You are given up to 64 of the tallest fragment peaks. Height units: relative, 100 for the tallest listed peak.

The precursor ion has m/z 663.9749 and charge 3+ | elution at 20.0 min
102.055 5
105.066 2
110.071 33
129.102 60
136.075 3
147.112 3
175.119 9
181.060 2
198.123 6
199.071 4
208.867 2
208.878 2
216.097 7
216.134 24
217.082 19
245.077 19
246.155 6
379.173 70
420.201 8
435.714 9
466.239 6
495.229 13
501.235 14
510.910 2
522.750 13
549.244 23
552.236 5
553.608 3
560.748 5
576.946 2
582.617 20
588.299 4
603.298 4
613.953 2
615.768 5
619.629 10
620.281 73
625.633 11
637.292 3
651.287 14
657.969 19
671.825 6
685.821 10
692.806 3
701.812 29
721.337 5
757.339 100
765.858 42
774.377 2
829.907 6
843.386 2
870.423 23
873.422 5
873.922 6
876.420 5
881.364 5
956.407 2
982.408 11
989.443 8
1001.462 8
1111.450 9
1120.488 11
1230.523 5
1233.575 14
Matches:
1. DESKKTANDMIHAENMR - very strong
Mods: none
Calculated monoisotopic mass: 1988.9044 Da
Matched intensity: 79%
Cleavages seen: 14 of 16
Protein: Moesin (MSN, P26038)
Residues: 534-550
Organism: Homo sapiens
Observed mass: 1988.903 Da
Residues whose order the peaks leave open: N8-D9, N15-M16
Ion assignments:
ion	m/z
imm(E)	102.055
imm(H)	110.071
y1	175.119
SK-H2O internal	198.123
SK internal	216.134
a2	217.082
b2	245.077
y6++	379.173
y3	420.201
y7++	435.714
b9++	495.229
y8++	501.235
y4	549.244
b10-NH3++	552.236
y14+++	553.608
b10++	560.748
y15+++	582.617
b5	588.299
y10++	615.768
y5	620.281
y16+++	625.633
y11++	651.287
precursor-H2O+++	657.969
b12++	685.821
y12-H2O++	692.806
y12++	701.812
b13++	721.337
y6	757.339
y13++	765.858
y14++	829.907
y7	870.423
y15++	873.422
y15++ 13C	873.922
b9	989.443
y8	1001.462
b10	1120.488
y10	1230.523
b11	1233.575

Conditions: The sample originates from Homo sapiens. Protease: trypsin. Note that the data were acquired on Q Exactive with HCD fragmentation.